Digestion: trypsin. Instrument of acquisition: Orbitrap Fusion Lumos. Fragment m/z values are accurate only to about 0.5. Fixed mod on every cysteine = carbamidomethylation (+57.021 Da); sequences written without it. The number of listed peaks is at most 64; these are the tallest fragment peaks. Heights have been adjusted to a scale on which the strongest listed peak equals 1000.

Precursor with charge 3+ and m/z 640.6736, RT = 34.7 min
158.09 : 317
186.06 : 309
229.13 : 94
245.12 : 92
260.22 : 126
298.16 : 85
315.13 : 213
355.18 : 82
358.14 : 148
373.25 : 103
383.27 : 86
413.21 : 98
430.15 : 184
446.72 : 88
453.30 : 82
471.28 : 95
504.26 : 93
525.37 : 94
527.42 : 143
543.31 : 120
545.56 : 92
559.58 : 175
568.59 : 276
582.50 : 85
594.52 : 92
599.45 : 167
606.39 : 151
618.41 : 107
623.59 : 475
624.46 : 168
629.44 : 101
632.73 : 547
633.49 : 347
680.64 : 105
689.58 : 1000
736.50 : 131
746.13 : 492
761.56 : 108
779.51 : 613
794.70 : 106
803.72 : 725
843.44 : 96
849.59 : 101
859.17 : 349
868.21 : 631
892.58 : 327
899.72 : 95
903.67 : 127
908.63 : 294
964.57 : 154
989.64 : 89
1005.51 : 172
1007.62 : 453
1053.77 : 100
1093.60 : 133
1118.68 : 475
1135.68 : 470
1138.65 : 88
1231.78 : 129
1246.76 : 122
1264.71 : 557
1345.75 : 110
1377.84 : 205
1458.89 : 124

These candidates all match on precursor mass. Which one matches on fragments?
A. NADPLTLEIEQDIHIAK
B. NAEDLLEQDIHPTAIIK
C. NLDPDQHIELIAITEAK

Chosen: B (NAEDLLEQDIHPTAIIK). Per candidate, the matched b and y ions number 5 for A, 22 for B and 6 for C.

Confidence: 99%
Annotated peaks: 260.22: y2; 373.25: y3; 779.51: y7; 892.58: y8; 446.72: y8++; 1007.62: y9; 504.26: y9++; 1135.68: y10; 568.59: y10++; 1264.71: y11; 632.73: y11++; 1377.84: y12; 689.58: y12++; 746.13: y13++; 803.72: y14++; 868.21: y15++; 903.67: y16++; 186.06: b2; 315.13: b3; 430.15: b4; 543.31: b5; 527.42: y5-H2O; 761.56: y7-H2O; 989.64: y9-H2O; 559.58: y10-H2O++; 680.64: y12-H2O++; 794.70: y14-H2O++; 859.17: y15-H2O++; 298.16: b3-NH3; 413.21: b4-NH3; 158.09: a2